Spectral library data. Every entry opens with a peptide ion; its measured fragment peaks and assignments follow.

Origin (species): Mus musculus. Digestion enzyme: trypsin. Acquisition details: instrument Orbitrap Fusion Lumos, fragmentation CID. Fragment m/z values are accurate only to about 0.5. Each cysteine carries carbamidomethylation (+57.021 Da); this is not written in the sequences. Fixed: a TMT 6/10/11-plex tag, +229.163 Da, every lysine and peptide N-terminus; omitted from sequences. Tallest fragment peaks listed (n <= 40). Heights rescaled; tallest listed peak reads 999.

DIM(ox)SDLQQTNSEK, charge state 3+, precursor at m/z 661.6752
376.3 : 276 y1
395.2 : 73
404.3 : 80 y5(2+) or b5(2+)
443.1 : 82
459.4 : 125 y6-18(2+)
460.7 : 180 b6(2+)
468.4 : 100 y6(2+)
505.3 : 207 y2
523.4 : 115 y7-18(2+)
524.5 : 82
534.3 : 176
580.5 : 88
587.6 : 249
588.9 : 381 b8(2+) or y8(2+)
592.3 : 206 y3
630.1 : 163
630.7 : 108
634.4 : 87
639.5 : 675 b9(2+)
640.8 : 212
643.9 : 186
645.0 : 75
646.1 : 76 y9(2+)
650.0 : 999
652.7 : 121
687.6 : 149
688.4 : 82 y4-18
689.3 : 99 y4-17
706.4 : 196 y4
740.0 : 357 b11(2+)
790.3 : 120 y5-17 or b5-17
795.4 : 126 b12-18(2+)
800.9 : 277
807.3 : 339 b5 or y5
808.3 : 79
881.0 : 82
885.4 : 92
920.4 : 222 b6
935.5 : 74 y6
1048.4 : 159 b7
Probability correct: 0.99

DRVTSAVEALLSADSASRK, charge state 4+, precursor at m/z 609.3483
230.2 : 96
272.1 : 146
376.3 : 209 y1
389.3 : 999 y5(2+)
432.1 : 123
479.9 : 98 b7(2+)
482.6 : 257 y7(2+)
517.6 : 103
525.9 : 301 y8(2+) or y13(3+)
544.4 : 398 b8(2+)
545.4 : 109
573.2 : 109
574.3 : 124
580.0 : 639 b9(2+)
581.2 : 117
582.4 : 474 y9(2+)
587.7 : 108
588.7 : 99
591.3 : 262
592.3 : 113
594.6 : 312
597.1 : 125
597.7 : 138
598.5 : 137
600.5 : 260 b3
602.0 : 139
636.4 : 378 b10(2+)
639.1 : 188 y10(2+)
674.6 : 270 y11(2+)
693.1 : 323 b11(2+)
739.2 : 275 y12(2+)
749.4 : 137
759.8 : 261
760.5 : 257
778.2 : 459
829.6 : 574 b14(2+)
830.4 : 100
863.4 : 261
963.6 : 100 y7
964.5 : 106
Probability correct: 0.99

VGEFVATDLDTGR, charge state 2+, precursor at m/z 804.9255
333.1 : 667 y3
515.3 : 259 b3
561.2 : 669 y5
662.3 : 267 b4
726.9 : 109
743.3 : 297 b5-18
744.0 : 121
748.2 : 111
755.9 : 111
760.6 : 167
761.4 : 315 b5
764.8 : 181
769.3 : 291
773.0 : 164
777.5 : 123
778.2 : 134
782.9 : 250
783.9 : 179
786.7 : 235
788.5 : 106
793.6 : 127
795.8 : 229 parent-18(2+)
796.4 : 114
832.4 : 184 b6
848.2 : 210 y8
947.4 : 133 y9
1013.8 : 137
1048.5 : 957 b8
1049.5 : 163 b8 13C
1094.5 : 309 y10
1120.8 : 126
1276.6 : 999 b10
1277.6 : 221 b10 13C
1280.6 : 414 y12
1434.7 : 115 b12
1450.7 : 114
1451.7 : 239
1452.7 : 162
1453.7 : 104
1454.7 : 131
Probability correct: 0.99